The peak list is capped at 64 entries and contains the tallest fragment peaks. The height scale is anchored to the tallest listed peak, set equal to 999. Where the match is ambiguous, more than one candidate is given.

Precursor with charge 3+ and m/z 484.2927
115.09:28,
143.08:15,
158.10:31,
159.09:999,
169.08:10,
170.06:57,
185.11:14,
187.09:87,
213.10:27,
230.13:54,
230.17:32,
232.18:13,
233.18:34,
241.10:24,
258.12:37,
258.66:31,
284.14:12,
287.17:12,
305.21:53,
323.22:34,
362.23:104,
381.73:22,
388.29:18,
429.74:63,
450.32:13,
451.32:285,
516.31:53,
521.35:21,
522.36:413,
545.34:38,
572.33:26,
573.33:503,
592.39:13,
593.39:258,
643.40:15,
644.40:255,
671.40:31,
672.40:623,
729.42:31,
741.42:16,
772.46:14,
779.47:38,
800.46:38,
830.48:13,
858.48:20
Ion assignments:
451.32 → y1 +K[TMTpro]
522.36 → y2 +A
593.39 → y3 +A
779.47 → y4 +W
362.23 → b1 +[TMTpro]-G
516.31 → b3 +PG
573.33 → b4 +G
672.40 → b5 +V
858.48 → b6 +W
381.73 → y4-NH3^2
545.34 → a4
644.40 → a5
830.48 → a6
115.09 → internal AA-CO
143.08 → internal AA
230.13 → internal WA-CO
258.12 → internal WA
159.09 → Imm-W
305.21 → cleaved tag
What it could be:
* [TMTpro]-GPGGVWAAK[TMTpro] 99%
Monoisotopic mass: 1449.8589 Da; Error: -1.8 ppm; Share of listed intensity explained: 84%; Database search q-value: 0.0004; Protein: Serum amyloid A-4 protein (SAA4, P35542); Protein's organism: Homo sapiens

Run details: The sample material stems from Homo sapiens. The sample was digested using trypsin. The peptide ions were fragmented by HCD; the mass spectrometer was Orbitrap Exploris 480.